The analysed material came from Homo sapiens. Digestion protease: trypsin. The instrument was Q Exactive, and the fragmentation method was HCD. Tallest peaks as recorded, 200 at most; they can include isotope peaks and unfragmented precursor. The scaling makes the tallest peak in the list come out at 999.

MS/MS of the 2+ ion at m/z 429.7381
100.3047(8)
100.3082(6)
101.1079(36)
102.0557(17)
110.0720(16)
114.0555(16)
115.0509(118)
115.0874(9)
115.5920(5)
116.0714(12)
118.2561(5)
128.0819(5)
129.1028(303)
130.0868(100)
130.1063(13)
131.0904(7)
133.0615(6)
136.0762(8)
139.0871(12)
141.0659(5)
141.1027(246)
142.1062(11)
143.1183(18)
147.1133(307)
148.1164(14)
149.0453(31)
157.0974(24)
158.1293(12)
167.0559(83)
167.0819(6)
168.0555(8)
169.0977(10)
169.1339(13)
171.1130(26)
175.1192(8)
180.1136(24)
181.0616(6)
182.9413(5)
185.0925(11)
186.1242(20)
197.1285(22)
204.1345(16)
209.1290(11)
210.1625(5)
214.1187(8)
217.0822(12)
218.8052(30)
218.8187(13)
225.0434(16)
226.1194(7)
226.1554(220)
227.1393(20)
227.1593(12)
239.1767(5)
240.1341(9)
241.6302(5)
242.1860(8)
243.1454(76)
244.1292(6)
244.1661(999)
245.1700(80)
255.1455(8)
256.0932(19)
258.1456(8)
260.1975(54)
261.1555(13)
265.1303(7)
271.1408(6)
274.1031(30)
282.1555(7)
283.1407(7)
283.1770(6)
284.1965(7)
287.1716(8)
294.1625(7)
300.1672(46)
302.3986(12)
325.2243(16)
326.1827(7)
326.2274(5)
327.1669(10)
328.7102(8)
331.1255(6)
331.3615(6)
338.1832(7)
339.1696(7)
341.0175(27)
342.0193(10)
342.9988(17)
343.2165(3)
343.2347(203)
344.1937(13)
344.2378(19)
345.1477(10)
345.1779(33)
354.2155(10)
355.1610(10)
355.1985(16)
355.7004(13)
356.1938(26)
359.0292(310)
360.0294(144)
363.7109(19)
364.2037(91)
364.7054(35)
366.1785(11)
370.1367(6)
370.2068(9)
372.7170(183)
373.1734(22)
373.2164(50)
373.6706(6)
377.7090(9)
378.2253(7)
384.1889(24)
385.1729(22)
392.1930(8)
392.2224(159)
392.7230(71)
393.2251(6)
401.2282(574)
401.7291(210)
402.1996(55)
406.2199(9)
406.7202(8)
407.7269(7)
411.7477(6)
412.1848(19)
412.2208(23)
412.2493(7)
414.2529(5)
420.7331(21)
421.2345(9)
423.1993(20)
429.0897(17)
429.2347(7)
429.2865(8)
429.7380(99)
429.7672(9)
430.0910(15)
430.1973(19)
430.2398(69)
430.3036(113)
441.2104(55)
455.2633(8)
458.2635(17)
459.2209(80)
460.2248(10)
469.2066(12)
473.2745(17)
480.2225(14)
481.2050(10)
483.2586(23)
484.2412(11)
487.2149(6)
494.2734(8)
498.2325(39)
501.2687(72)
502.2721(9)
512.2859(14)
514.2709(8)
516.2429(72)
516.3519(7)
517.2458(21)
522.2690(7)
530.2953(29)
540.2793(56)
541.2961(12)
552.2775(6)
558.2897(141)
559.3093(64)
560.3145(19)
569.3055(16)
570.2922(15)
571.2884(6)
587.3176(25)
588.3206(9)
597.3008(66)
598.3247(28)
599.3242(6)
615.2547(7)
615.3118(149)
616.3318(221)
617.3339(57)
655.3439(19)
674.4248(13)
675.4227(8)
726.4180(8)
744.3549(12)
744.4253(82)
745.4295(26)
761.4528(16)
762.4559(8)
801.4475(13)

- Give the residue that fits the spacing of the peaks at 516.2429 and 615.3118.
  The gap equals 99.0689 and corresponds to valine (V), which has a residue mass of 99.0684.

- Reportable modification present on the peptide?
  Yes, specifically a diglycine remnant of ubiquitin on K1.

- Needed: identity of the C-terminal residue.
  K = lysine.

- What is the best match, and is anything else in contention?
  K(+114.04)GTDVPK
Certainty: 99%

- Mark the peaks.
  147.11: y1 | 244.17: y2 | 343.23: y3 | 458.26: y4 | 559.31: y5 | 616.33: y6 | 300.17: b2 | 516.24: b4 | 615.31: b5 | 129.10: y1-H2O | 130.09: y1-NH3 | 226.16: y2-H2O | 227.14: y2-NH3 | 325.22: y3-H2O | 541.30: y5-H2O | 598.32: y6-H2O | 282.16: b2-H2O | 283.14: b2-NH3 | 384.19: b3-NH3 | 498.23: b4-H2O | 597.30: b5-H2O | 587.32: a5 | 420.73: p-H2O^2 | 429.74: p^2 | 256.09: int. GTD-H2O | 274.10: int. GTD | 373.17: int. GTDV | 101.11: Imm-K | 130.11: y1-H2O 13C | 131.09: y1-NH3 13C | 148.12: y1 13C | 227.16: y2-H2O 13C | 245.17: y2 13C | 326.23: y3-H2O 13C | 344.24: y3 13C | 421.23: p-H2O^2 13C | 517.25: b4 13C | 560.31: y5 13C | 588.32: a5 13C | 599.32: y6-H2O 13C | 617.33: y6 13C

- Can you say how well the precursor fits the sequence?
  Calculation gives m/z 429.7376, hence an error of +1.1 ppm.

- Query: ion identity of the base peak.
  m/z 244.1661 corresponds to y2, i.e. the last 2 residues (PK), charge 1+.

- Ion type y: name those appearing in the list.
  y1, y2, y3, y4, y5 and y6.

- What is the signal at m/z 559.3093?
  The ion at m/z 559.3093 is y5, corresponding to the last 5 residues (TDVPK), charge 1+.